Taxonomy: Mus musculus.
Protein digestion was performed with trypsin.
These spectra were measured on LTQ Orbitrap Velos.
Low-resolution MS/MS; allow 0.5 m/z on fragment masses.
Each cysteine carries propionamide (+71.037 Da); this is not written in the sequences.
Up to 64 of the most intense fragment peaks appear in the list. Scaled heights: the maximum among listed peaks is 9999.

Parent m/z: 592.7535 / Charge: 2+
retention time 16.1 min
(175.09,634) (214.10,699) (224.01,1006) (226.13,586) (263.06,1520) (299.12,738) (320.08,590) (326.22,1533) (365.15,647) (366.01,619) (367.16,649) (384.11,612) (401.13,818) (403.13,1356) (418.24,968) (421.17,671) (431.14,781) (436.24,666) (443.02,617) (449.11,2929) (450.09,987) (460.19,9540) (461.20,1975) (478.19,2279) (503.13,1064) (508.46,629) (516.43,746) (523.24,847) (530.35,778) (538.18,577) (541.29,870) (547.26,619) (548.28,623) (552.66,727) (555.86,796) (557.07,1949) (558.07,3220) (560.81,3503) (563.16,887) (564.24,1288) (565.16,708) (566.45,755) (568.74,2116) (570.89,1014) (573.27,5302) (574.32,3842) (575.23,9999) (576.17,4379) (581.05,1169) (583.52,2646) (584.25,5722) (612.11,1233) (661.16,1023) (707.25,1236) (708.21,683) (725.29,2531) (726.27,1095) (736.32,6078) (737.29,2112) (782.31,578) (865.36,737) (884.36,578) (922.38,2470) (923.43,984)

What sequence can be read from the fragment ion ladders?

The precursor m/z of 592.7535 at charge 2+ translates to a neutral mass of 1183.492 Da.

With water plus a proton (19.018) as the starting point, the y ladder from the C-terminus reads:
y1 175.09: +156.07 = R
y3 403.13: +228.04 = a gap that could be D + L/I, or E + V, or M + P, or N + N
y4 460.19: +57.06 = G
y5 573.27: +113.08 = L/I
y6 736.32: +163.05 = Y
y7 865.36: +129.04 = E
y8 922.38: +57.02 = G
From the final y ion to the whole peptide (MH+): 262.12 = a gap that could be D + F, or D + M(+15.99), or M + M, or V + Y

Starting from a proton (1.007), the b series reads from the N-terminus:
b2 263.06: +262.05 = a gap that could be D + F, or D + M(+15.99), or M + M, or V + Y
b3 320.08: +57.02 = G
b4 449.11: +129.03 = E
b5 612.11: +163.00 = Y
b6 725.29: +113.18 = L/I
b7 782.31: +57.02 = G
Subtracting water and the last b ion from MH+: 384.18 = an open gap

What the steps support is {262.05}GEYLG{228.04}R; they leave the rest open. Any L could be I.

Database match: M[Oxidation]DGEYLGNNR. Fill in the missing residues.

M[Oxidation]D weighs 262.062, for the gap of 262.05.
NN weighs 228.086, for the gap of 228.04.
Whole peptide: calculated 1183.493 Da, measured 1183.492.

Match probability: 0.99
Fragment ions: y1 175.09 | b2 263.06 | b3 320.08 | y3 403.13 | a4 421.17 | b4-H2O 431.14 | b4 449.11 | b4 isotope 450.09 | y4 460.19 | y4 isotope 461.20 | y5 573.27 | prec-H2O++ 583.52 | b5 612.11 | b6-H2O 707.25 | b6-H2O isotope 708.21 | b6 725.29 | b6 isotope 726.27 | y6 736.32 | y6 isotope 737.29 | b7 782.31 | y7 865.36 | y8 922.38 | y8 isotope 923.43